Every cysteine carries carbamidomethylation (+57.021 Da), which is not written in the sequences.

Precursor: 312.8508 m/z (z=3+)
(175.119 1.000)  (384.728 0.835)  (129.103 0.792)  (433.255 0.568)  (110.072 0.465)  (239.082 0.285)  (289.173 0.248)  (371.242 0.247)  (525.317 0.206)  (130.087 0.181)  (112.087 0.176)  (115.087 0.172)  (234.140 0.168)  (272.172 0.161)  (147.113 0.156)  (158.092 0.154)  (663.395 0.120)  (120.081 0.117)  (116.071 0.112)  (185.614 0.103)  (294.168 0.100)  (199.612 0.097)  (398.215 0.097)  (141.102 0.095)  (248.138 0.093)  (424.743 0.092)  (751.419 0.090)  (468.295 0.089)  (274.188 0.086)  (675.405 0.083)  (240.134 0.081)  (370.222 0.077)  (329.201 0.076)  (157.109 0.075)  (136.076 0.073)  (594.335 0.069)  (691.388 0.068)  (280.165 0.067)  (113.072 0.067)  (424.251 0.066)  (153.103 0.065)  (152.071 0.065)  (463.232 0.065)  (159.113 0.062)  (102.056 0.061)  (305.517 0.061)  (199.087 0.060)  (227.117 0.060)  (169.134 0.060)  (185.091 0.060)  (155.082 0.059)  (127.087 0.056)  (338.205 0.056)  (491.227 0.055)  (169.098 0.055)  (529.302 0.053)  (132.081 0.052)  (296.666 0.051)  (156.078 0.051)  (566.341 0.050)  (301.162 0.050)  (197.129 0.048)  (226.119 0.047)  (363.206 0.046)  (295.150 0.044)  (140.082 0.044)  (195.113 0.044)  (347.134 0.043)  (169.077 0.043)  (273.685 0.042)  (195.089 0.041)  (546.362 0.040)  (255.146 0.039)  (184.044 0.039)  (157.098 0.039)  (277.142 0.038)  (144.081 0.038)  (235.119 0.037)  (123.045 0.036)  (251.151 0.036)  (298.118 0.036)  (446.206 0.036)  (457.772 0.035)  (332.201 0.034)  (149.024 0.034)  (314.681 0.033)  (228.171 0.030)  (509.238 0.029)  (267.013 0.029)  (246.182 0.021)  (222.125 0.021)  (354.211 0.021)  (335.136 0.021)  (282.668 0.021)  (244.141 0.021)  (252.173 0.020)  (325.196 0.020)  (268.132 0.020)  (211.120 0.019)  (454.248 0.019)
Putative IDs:
#1 APSRGPPVR 0.99
PTMs: none | Molecular formula: C40H69N15O11 | Precursor mass error: +0.5 ppm | Cleavages seen: 7 of 8 | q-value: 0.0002 | Protein match: DUF8035 domain-containing protein (NCU00627, Q7SI25) | Residues: 28-36 | Precursor neutral mass: 935.531 Da
Assigned peaks: y(1) 175.119, y(7)^2 384.728, y(8)^2 433.255, y(8)^3 289.173, y(3) 371.242, y(5) 525.317, immonium R-NH3 112.087, y(1)-NH3 158.092, PSRG internal 398.215, a(2) 141.102, y(8)-NH3^2 424.743, y(7)-NH3 751.419, y(4) 468.295, y(2) 274.188, y(1)-H2O 157.109, y(8)-H2O^2 424.251, b(2) 169.098, SRG internal 301.162, y(3)-NH3 354.211

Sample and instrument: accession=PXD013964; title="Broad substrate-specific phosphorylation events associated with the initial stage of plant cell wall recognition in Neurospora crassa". The sample comes from Neurospora crassa. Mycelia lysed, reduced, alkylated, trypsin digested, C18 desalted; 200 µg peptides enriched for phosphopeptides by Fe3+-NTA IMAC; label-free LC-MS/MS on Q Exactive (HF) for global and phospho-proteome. Sample conditions: strain: FGSC 2489; genotype: wild type; medium: Vogel's salts, pre-grown on 2% sucrose; treatment: D-xylose; dose: 2 mM; time: 2 minute. The digesting enzyme was trypsin.